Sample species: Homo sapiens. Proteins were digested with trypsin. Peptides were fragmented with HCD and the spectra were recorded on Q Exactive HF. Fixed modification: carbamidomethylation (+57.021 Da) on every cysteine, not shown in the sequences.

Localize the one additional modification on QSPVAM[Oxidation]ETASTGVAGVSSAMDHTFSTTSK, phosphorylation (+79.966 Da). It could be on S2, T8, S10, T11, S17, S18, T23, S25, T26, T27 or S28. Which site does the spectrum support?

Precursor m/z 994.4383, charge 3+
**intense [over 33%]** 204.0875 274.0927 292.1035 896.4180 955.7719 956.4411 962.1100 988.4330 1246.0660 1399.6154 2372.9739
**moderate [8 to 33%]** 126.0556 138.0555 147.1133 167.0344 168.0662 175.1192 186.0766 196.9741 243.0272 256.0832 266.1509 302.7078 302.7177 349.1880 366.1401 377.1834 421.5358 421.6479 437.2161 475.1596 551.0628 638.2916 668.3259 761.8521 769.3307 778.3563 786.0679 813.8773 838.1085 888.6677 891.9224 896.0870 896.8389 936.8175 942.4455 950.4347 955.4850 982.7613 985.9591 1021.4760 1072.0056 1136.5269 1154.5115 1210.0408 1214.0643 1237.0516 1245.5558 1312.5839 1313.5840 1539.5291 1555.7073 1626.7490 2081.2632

Modified at S2: QS[Phospho]PVAM[Oxidation]ETASTGVAGVSSAMDHTFSTTSK. Checked against y23++ at 1136.5269, y24++ at 1210.0408 and y25++ at 1245.5558: S2 fits, no fit for T8. y23++ at 1136.5269, y24++ at 1210.0408 and y25++ at 1245.5558 can be matched with the modification on S2, but not with it on S10. Putting the modification on S2 matches y23++ at 1136.5269, y24++ at 1210.0408 and y25++ at 1245.5558; putting it on T11 does not.

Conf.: 99%
Identified fragments:
147.1133,y1
475.1596,b4-NH3
778.3563,y15++
813.8773,y16++
891.9224,y18++
896.0870,y27+++
896.4180,y27+++ 13C
942.4455,y19++
985.9591,y20++
988.4330,precursor-H2O+++
1021.4760,y21++
1072.0056,y22++
1136.5269,y23++
1154.5115,y10
1210.0408,y24++
1237.0516,y25-NH3++
1245.5558,y25++
1246.0660,y25++ 13C
1312.5839,y12
1313.5840,y12 13C
1399.6154,y13
1555.7073,y15
1626.7490,y16